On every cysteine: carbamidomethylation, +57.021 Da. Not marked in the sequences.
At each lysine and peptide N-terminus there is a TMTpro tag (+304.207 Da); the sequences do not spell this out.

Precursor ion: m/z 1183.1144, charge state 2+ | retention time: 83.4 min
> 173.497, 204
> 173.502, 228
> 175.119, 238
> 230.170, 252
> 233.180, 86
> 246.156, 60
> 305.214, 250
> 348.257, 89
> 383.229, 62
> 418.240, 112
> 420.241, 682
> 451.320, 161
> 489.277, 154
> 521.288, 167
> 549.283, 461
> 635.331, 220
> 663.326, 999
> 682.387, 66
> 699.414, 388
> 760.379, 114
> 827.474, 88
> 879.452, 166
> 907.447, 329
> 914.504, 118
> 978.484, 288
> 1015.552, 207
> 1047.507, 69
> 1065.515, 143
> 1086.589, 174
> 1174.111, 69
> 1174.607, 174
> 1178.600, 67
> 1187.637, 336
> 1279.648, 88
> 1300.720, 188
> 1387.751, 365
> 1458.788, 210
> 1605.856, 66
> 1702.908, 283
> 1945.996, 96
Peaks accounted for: 663.326 -> b3, 420.241 -> b1, 549.283 -> b2, 699.414 -> y7, 1387.751 -> y14, 1187.637 -> y12, 907.447 -> b5, 978.484 -> b6, 1702.908 -> y17, 305.214 -> whole tag, 175.119 -> y1, 635.331 -> a3, 1458.788 -> y15, 1015.552 -> y10, 1300.720 -> y13, 1086.589 -> y11, 1174.607 -> precursor-NH3 2+, 521.288 -> a2, 879.452 -> a5, 489.277 -> y5, 1065.515 -> b7, 914.504 -> y9, 760.379 -> b4, 418.240 -> y4, 1945.996 -> y19, 827.474 -> y8, 1279.648 -> b9, 1047.507 -> b7-H2O, 1174.111 -> precursor-H2O 2+, 1178.600 -> b8, 1605.856 -> y16, 682.387 -> y7-NH3, 383.229 -> PIAT internal, 246.156 -> y2
Possible peptides:
1. DENPFASLTATSQPIATAAR 0.99
Modifications: only the fixed ones
Formula: C96[13C]7H166N26[15N]2O35
Neutral mass: 2364.214 Da
Order not shown by the fragments: P14-I15, T17-A18

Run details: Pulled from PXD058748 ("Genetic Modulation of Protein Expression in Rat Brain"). The biological source of the sample is Rattus norvegicus. Sample details: material: whole brain. Protease for the digest: trypsin. Tandem mass spectra were obtained on Orbitrap Fusion by means of HCD fragmentation.